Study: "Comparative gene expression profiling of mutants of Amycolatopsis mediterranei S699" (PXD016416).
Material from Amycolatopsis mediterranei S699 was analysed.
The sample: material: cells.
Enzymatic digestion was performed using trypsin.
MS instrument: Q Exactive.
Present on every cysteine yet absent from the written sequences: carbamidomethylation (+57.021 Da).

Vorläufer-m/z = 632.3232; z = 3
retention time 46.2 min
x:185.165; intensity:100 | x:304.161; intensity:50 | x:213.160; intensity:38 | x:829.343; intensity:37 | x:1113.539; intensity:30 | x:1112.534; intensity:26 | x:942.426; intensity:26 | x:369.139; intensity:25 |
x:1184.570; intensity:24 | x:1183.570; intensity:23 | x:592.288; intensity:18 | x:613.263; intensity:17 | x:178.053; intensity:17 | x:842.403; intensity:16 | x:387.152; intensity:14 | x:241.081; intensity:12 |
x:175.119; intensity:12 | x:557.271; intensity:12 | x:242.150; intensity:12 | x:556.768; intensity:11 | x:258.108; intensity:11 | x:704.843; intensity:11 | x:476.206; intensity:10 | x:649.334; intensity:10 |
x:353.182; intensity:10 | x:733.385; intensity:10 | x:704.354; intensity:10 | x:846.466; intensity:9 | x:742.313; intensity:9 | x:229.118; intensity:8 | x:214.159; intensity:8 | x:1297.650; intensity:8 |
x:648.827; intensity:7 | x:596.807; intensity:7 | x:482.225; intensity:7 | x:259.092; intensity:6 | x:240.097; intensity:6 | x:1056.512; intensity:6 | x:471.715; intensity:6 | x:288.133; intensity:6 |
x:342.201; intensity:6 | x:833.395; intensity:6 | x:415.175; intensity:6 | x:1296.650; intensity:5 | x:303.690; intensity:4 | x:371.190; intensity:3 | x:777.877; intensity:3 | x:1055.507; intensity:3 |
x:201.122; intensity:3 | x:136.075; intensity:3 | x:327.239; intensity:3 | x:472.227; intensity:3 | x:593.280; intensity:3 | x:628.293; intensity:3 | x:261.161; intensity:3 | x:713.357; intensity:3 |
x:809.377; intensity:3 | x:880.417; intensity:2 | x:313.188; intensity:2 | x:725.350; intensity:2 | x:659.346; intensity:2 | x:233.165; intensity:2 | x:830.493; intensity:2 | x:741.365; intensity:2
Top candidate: LVEEQLAGLLSEHGDER
Chance of being right: 99%
Modifications: none | Error: +2.4 ppm | Bond coverage: 13 of 16 | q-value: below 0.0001 | From protein: Succinate dehydrogenase flavoprotein subunit (sdhA, A0A9R0U6C3) | Stretches of unproven order: L1-V2, E4-Q5, G14-D15
Labelled peaks:
* 185.165 = a2
* 304.161 = y2
* 213.160 = b2
* 829.343 = y7
* 1113.539 = y10 M+1
* 1112.534 = y10
* 942.426 = y8
* 369.139 = internal-EEQ-H2O
* 1184.570 = y11 M+1
* 1183.570 = y11
* 592.288 = y11^2+
* 613.263 = y5
* 387.152 = internal-EEQ
* 241.081 = internal-EE-H2O
* 175.119 = y1
* 557.271 = y10^2+ M+1
* 242.150 = internal-QL
* 556.768 = y10^2+
* 258.108 = internal-EQ
* 476.206 = y4
* 649.334 = y12^2+ M+1
* 353.182 = internal-EQL-H2O
* 742.313 = y6
* 229.118 = internal-VE
* 1297.650 = y12 M+1
* 648.827 = y12^2+
* 259.092 = internal-EE
* 240.097 = internal-EQ-H2O
* 471.715 = y8^2+
* 342.201 = b3
* 833.395 = y15-NH3^2+
* 415.175 = y7^2+
* 1296.650 = y12
* 371.190 = internal-EQL
* 1055.507 = y9
* 201.122 = internal-LS
* 313.188 = internal-QLA